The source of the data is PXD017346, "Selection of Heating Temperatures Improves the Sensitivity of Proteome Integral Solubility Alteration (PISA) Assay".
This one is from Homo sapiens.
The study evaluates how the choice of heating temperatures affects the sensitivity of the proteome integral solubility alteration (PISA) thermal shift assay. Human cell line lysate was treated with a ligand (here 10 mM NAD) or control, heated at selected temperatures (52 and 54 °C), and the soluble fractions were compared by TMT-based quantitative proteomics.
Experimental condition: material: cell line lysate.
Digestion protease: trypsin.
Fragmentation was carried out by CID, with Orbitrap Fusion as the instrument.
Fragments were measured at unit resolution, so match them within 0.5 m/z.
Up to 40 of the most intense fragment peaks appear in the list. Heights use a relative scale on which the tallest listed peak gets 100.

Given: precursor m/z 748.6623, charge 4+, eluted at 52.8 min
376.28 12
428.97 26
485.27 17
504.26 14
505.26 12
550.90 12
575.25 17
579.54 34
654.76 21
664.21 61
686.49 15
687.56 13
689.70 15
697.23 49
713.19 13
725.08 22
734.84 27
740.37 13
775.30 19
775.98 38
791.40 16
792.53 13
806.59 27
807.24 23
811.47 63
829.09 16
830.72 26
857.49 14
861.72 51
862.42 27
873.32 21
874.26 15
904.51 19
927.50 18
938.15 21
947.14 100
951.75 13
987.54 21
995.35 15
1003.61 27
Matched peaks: none
Leading candidate: no confident match